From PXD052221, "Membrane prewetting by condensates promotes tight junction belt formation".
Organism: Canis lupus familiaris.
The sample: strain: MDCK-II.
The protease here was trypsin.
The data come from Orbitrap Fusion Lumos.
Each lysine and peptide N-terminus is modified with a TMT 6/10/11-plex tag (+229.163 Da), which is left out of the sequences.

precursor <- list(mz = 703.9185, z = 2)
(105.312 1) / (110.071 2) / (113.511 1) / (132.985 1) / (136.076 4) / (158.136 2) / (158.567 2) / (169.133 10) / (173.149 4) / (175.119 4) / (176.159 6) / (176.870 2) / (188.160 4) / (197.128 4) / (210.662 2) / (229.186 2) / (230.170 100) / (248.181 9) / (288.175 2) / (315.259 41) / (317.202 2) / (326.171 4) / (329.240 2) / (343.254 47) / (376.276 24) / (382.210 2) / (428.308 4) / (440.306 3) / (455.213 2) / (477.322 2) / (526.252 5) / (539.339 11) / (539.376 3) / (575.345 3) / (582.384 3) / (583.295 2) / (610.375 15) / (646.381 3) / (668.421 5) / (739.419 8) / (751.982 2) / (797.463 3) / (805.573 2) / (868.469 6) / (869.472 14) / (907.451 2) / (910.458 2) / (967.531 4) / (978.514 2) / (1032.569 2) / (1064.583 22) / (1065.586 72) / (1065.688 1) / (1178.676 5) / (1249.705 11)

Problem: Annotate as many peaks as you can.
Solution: 376.28 = y1 | 539.34 = y2 | 610.38 = y3 | 739.42 = y4 | 868.47 = y5 | 967.53 = y6 | 1064.58 = y7 | 343.25 = b1 | 440.31 = b2 | 539.38 = b3 | 668.42 = b4 | 797.46 = b5 | 315.26 = a1 | 326.17 = int(PVE) | 455.21 = int(PVEE) | 526.25 = int(PVEEA) | 136.08 = immonium Y | 230.17 = tag ion

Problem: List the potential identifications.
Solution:
#1 LPVEEAYK (prob. 0.99)

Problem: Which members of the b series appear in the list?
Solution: b1, b2, b3, b4 and b5.